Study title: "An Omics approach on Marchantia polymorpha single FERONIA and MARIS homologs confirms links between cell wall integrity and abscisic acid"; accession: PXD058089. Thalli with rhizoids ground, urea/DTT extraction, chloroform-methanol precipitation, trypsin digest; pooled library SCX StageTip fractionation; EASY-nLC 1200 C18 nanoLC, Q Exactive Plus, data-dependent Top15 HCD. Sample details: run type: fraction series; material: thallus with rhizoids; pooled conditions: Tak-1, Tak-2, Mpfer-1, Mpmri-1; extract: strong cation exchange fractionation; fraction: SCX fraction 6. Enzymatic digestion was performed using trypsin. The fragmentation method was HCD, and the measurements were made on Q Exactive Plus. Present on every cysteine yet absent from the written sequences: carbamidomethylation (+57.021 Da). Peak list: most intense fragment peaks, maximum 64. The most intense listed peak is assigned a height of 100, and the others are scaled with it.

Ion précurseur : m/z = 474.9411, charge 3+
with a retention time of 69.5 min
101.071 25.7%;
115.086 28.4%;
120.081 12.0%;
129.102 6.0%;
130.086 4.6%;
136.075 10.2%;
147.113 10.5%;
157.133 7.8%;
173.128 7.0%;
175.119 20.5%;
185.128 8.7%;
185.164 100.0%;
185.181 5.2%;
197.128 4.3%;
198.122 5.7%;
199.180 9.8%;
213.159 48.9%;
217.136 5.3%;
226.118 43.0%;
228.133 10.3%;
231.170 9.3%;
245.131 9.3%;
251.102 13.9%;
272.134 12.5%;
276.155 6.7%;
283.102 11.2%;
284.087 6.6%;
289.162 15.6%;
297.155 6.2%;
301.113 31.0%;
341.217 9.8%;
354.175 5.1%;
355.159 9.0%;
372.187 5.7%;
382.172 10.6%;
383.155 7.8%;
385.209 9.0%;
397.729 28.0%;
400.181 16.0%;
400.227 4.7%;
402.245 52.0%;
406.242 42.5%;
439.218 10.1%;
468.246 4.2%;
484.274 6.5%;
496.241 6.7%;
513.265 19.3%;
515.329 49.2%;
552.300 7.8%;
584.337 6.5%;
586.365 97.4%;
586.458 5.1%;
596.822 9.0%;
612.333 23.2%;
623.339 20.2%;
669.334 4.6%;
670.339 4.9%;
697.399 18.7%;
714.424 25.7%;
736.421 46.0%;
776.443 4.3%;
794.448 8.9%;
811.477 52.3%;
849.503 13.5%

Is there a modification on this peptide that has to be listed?
None to report.

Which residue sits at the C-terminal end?
That is arginine (R).

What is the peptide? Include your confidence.
#1 IVQGDVPQALINR | 99%

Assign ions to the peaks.
y1 (175.119) | y2 (289.162) | y3 (402.245) | y4 (515.329) | y5 (586.365) | y6 (714.424) | y7 (811.477) | y7^2+ (406.242) | b2 (213.159) | b3 (341.217) | b5 (513.265) | b6 (612.333) | y2-NH3 (272.134) | y6-NH3 (697.399) | y7-NH3 (794.448) | y7-NH3^2+ (397.729) | y11-H2O^2+ (596.822) | b5-NH3 (496.241) | a2 (185.164) | a6 (584.337) | int(AL-CO) (157.133) | int(AL) (185.128) | int(VP) (197.128) | int(PQ-CO) (198.122) | int(PQ) (226.118) | int(VQ) (228.133) | int(PQA) (297.155) | int(QGD) (301.113) | int(VQGD) (400.181) | Q immonium (101.071)
Likely also present: VLIALYEK (2+), giving y1 (147.113) | y2 (276.155) | y3 (439.218) | y4 (552.300) | y5 (623.339) | y6 (736.421) | y7 (849.503)